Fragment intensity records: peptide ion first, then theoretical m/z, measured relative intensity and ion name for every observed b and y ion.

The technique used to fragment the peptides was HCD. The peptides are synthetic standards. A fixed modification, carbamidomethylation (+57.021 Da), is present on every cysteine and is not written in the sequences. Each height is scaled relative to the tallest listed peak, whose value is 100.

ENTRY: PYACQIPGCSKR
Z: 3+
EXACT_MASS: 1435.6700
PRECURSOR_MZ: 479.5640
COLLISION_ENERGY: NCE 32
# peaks
[175.1190, 6] y1
[261.1234, 5] b2
[275.6419, 1] y4²⁺
[303.2139, 1] y2
[304.1527, 1] y5²⁺
[332.1605, 9] b3
[352.6790, 26] y6²⁺
[390.2459, 2] y3
[409.2211, 1] y7²⁺
[492.1911, 9] b4
[550.2766, 5] y4
[553.2657, 1] y9²⁺
[588.7842, 2] y10²⁺
[607.2980, 17] y5
[620.2497, 20] b5
[670.3159, 1] y11²⁺
[704.3508, 100] y6
[733.3338, 3] b6
[817.4349, 3] y7
[945.4935, 2] y8
[1105.5242, 1] y9

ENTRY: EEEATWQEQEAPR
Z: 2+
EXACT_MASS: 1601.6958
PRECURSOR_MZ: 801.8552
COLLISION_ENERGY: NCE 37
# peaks
[175.1190, 24] y1
[259.0925, 45] b2
[272.1717, 66] y2
[343.2088, 59] y3
[388.1351, 19] b3
[459.1722, 3] b4
[472.2514, 22] y4
[560.2198, 2] b5
[600.3100, 50] y5
[729.3526, 67] y6
[857.4112, 98] y7
[874.3577, 1] b7
[1043.4905, 100] y8
[1144.5382, 68] y9
[1215.5753, 35] y10
[1344.6179, 15] y11

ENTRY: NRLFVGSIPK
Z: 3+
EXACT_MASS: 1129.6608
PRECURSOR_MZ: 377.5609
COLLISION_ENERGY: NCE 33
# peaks
[147.1128, 33] y1
[222.6445, 3] y4²⁺
[244.1656, 100] y2
[251.1552, 2] y5²⁺
[271.1513, 38] b2
[357.2496, 10] y3
[384.2354, 41] b3
[444.2816, 2] y4
[501.3031, 24] y5
[531.3038, 72] b4
[600.3715, 5] y6

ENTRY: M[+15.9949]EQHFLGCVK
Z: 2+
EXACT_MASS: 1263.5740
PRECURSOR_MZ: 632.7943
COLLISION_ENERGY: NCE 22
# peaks
[147.1128, 47] y1
[246.1812, 24] y2
[277.0853, 39] b2
[405.1439, 45] b3
[463.2333, 65] y4
[494.7553, 49] y8²⁺
[510.2073, 26] b8²⁺
[542.2028, 37] b4
[576.3174, 57] y5
[689.2712, 46] b5
[723.3858, 89] y6
[802.3552, 72] b6
[860.4447, 100] y7
[988.5033, 53] y8
[1019.4073, 44] b8
[1118.4757, 59] b9

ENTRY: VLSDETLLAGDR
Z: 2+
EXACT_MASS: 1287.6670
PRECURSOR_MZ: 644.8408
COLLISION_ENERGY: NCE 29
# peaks
[175.1190, 13] y1
[213.1598, 67] b2
[290.1459, 2] y2
[300.1918, 9] b3
[347.1674, 25] y3
[373.2138, 1] y7²⁺
[415.2187, 5] b4
[418.2045, 40] y4
[437.7351, 1] y8²⁺
[495.2485, 1] y9²⁺
[531.2885, 35] y5
[538.7646, 1] y10²⁺
[544.2613, 2] b5
[595.3066, 3] y11²⁺
[644.3726, 34] y6
[745.4203, 25] y7
[758.3931, 2] b7
[871.4771, 1] b8
[874.4629, 14] y8
[942.5142, 1] b9
[989.4898, 17] y9
[1076.5219, 100] y10
[1189.6060, 7] y11

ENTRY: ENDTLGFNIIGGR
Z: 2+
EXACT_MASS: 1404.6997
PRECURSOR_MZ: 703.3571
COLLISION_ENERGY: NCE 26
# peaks
[175.1190, 1] y1
[232.1404, 4] y2
[244.0928, 4] b2
[289.1619, 27] y3
[359.1198, 5] b3
[402.2459, 18] y4
[460.1674, 9] b4
[473.7771, 1] y9²⁺
[515.3300, 6] y5
[524.3009, 1] y10²⁺
[573.2515, 5] b5
[581.8144, 1] y11²⁺
[629.3729, 21] y6
[630.2729, 1] b6
[638.8359, 1] y12²⁺
[776.4413, 17] y7
[833.4628, 100] y8
[891.3843, 1] b8
[946.5469, 28] y9
[1004.4683, 2] b9
[1047.5946, 10] y10
[1117.5524, 1] b10
[1162.6215, 9] y11
[1174.5739, 1] b11

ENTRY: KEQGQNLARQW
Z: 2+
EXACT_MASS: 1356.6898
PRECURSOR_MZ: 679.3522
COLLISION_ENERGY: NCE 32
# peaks
[205.0972, 6] y1
[258.1448, 11] b2
[333.1557, 7] y2
[386.2034, 12] b3
[443.2249, 3] b4
[489.2568, 24] y3
[513.2780, 16] b9²⁺
[550.7834, 3] y9²⁺
[560.2939, 41] y4
[571.2834, 6] b5
[577.3073, 25] b10²⁺
[615.3047, 2] y10²⁺
[673.3780, 26] y5
[685.3264, 7] b6
[787.4210, 47] y6
[798.4105, 9] b7
[869.4476, 7] b8
[915.4796, 18] y7
[972.5010, 92] y8
[1025.5487, 12] b9
[1100.5596, 100] y9
[1153.6073, 2] b10
[1229.6022, 86] y10

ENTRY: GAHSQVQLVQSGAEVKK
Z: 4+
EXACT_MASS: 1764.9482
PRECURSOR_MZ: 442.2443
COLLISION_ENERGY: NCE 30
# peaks
[129.0659, 18] b2
[147.1128, 54] y1
[266.1248, 22] b3
[275.2078, 15] y2
[290.6455, 18] b6²⁺
[315.8503, 9] y9³⁺
[316.1923, 8] y6²⁺
[353.1568, 14] b4
[354.6748, 14] b7²⁺
[359.7083, 14] y7²⁺
[374.2762, 11] y3
[411.2169, 8] b8²⁺
[423.7376, 28] y8²⁺
[473.2718, 41] y9²⁺
[481.2154, 69] b5
[503.3188, 12] y4
[524.7803, 10] b10²⁺
[529.8138, 32] y10²⁺
[580.2838, 60] b6
[631.3774, 26] y6
[708.3423, 37] b7
[718.4094, 100] y7
[821.4265, 12] b8
[846.4680, 41] y8
[945.5364, 9] y9